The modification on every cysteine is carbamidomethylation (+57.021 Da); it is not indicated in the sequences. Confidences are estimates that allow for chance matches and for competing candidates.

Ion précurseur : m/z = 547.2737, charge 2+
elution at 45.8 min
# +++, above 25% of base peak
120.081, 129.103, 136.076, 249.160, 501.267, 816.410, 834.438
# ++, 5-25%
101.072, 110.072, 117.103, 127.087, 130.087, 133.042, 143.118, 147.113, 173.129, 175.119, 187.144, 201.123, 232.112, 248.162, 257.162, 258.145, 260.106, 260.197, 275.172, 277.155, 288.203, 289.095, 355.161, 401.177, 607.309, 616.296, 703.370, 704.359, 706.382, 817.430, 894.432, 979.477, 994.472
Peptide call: VCGAVMDTLK (firm, 99%)
Modified residues: only the fixed ones; Calculated mass: 1092.5308 Da; Precursor mass error: +1.9 ppm; Share of listed intensity explained: 20%; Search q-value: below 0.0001; Protein's organism: Homo sapiens; Neutral mass: 1092.533 Da; Residues the ladder does not order: G3-A4, M6-T8
Peaks accounted for:
* 147.113 = y1+
* 260.197 = y2+
* 607.309 = y5+
* 706.382 = y6+
* 834.438 = y8+
* 994.472 = y9+
* 260.106 = b2+
* 129.103 = y1-H2O+
* 130.087 = y1-NH3+
* 232.112 = a2+
* 133.042 = immonium C(cam)

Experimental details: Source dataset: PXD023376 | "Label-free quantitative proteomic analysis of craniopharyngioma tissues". Sample: Homo sapiens. Recorded for this sample: material: tumor tissue; clinical group: papillary craniopharyngioma. For digestion, trypsin was used. Instrument: Q Exactive Plus, HCD.